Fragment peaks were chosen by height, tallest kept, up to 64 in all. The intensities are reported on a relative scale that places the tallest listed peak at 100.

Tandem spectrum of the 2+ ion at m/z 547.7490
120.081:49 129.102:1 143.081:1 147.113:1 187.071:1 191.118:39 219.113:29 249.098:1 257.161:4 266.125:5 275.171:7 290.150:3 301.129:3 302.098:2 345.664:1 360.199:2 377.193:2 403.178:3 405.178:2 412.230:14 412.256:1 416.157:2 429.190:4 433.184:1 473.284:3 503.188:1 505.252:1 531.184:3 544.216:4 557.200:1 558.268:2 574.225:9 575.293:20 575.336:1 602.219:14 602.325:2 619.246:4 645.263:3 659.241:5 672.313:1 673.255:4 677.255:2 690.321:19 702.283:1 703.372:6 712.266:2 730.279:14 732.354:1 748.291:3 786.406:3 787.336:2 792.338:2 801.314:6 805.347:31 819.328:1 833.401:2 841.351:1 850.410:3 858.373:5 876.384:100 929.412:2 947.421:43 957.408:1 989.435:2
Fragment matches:
- y1 +K, 147.113
- y2 +Q, 275.171
- y3 +H, 412.230
- y4 +Y, 575.293
- y5 +D, 690.321
- y5++, 345.664
- y6 +D, 805.347
- y6++, 403.178
- y7 +A, 876.384
- y8 +A, 947.421
- b2 +FA, 219.113
- b3 +A, 290.150
- b4 +D, 405.178
- y1-H2O, 129.102
- y2-H2O, 257.161
- y4-NH3, 558.268
- y5-H2O, 672.313
- y6-H2O, 787.336
- y7-H2O, 858.373
- y8-H2O, 929.412
- a2, 191.118
- int(AA), 143.081
- int(AD), 187.071
- int(HQ), 266.125
- int(YH), 301.129
- int(ADD), 302.098
- int(DYH), 416.157
- int(YHQ), 429.190
- int(DDYH), 531.184
- int(DYHQ), 544.216
- Imm-F, 120.081
Best candidate: FAADDYHQK
Reliability: 99%
Calculated mass: 1093.4829 Da
Precursor error: +0.5 ppm
Share of listed intensity explained: 79%
Bond coverage: 8 of 8
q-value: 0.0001
From protein: Aspartate carbamoyltransferase catalytic subunit (pyrB, P65617)
Location: 224-232
Looks chimeric with: NEM[Oxidation]TELANR (2+, m/z 547.25): y3 360.199, y4 473.284, y5 602.325, y6 703.372, y7 850.410

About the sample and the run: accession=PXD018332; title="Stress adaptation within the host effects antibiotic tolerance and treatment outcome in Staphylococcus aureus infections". Sample origin: Staphylococcus aureus. Recorded for this sample: extract: insoluble protein fraction, trypsin digest. Protein digestion was performed with trypsin. Data acquired on Q Exactive.